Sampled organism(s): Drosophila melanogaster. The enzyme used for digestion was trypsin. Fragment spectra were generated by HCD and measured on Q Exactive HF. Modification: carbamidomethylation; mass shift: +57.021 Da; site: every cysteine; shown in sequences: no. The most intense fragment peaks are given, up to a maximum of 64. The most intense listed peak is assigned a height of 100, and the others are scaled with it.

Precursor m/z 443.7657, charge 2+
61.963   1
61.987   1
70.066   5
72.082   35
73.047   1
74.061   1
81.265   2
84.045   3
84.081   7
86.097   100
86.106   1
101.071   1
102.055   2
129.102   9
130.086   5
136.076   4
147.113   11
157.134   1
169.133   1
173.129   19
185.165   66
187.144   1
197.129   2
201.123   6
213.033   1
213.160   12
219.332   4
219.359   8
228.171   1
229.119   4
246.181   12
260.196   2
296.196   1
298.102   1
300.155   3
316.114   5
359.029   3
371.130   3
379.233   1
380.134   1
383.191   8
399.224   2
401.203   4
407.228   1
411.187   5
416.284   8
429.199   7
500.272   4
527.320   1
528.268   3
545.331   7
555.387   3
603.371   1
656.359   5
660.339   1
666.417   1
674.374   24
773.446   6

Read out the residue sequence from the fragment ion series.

A precursor at m/z 443.7657 with charge 2+ means a neutral mass of 885.517 Da.

y series read C-terminus first; origin at water plus a proton (19.018):
y1 147.113: +128.095 = K
y2 246.181: +99.068 = V
y4 416.284: +170.103 = perhaps A + V, or G + L/I (order unknown)
y5 545.331: +129.047 = E
y6 674.374: +129.043 = E
y7 773.446: +99.072 = V
From the end of the y ladder to the whole peptide (MH+): 113.08 = L/I

b ions: N-terminus first, starting mass one proton (1.007):
b2 213.160: +212.153 = perhaps L/I + V (order unknown)
b? 528.268: +315.108 = perhaps E + W (order unknown)
The whole peptide (MH+ - H2O) lies 340.25 above the last b ion, matching a gap, left open

Between the cleavages of b 528.268 and y 416.284, by the precursor mass: 57.02 = G
Between the cleavages of b 528.268 and y 246.181, by the precursor mass: 113.08 = L/I

The matched sequence, LVEEGLVK, has a theoretical mass of 885.517 Da. These steps cannot tell L from I.

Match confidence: near certain, 99%
Identified fragments: 72.082 [imm V]; 84.045 [imm E-H2O]; 84.081 [imm K-NH3]; 86.097 [imm L/I]; 102.055 [imm E]; 129.102 [y1-H2O]; 130.086 [y1-NH3]; 147.113 [y1]; 185.165 [a2]; 201.123 [int VE-CO]; 213.160 [b2]; 228.171 [y2-H2O]; 229.119 [int VE]; 246.181 [y2]; 298.102 [int EEG-H2O]; 300.155 [int EGL]; 316.114 [int EEG]; 399.224 [int EGLV]; 416.284 [y4]; 429.199 [int EEGL]; 500.272 [a5]; 527.320 [y5-H2O]; 528.268 [b5]; 545.331 [y5]; 656.359 [y6-H2O]; 674.374 [y6]; 773.446 [y7]